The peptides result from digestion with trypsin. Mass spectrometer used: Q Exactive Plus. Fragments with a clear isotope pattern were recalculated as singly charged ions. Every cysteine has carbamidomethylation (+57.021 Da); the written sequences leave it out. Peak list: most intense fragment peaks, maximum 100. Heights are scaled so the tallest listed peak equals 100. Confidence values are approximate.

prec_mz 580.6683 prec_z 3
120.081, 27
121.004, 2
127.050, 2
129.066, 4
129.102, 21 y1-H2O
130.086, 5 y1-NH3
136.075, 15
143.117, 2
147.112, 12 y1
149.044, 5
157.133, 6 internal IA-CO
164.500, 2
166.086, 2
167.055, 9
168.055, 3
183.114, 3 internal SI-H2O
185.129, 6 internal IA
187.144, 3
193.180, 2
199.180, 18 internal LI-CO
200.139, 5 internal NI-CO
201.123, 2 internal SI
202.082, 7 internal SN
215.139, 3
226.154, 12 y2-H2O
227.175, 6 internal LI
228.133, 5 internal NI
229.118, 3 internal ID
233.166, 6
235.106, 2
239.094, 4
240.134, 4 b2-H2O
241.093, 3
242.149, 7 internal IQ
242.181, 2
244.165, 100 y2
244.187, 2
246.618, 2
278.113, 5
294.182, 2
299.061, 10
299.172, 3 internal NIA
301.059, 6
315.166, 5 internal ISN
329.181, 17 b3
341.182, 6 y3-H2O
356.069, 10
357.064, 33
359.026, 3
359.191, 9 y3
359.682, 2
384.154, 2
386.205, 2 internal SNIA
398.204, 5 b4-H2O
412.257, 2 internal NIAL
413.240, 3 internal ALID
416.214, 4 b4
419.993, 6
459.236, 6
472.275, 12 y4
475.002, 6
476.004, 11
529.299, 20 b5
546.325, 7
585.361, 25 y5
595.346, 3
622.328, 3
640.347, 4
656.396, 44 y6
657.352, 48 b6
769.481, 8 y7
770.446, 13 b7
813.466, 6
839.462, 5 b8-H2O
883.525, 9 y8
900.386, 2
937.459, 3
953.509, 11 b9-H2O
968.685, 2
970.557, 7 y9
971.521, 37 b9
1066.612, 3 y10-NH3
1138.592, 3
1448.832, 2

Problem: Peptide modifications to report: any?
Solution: No, none to report.

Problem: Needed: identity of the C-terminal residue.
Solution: Lysine, K.

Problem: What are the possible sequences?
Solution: KEASIQISNIALIDPK (secure)

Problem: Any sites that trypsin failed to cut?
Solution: Yes, 1; the enzyme did not cut after K1.

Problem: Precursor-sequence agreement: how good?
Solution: The theoretical value, m/z 580.6682, yields a relative error of +0.1 ppm.

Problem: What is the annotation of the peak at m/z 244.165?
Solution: m/z 244.165: y2, the last 2 residues (PK), charge 1+.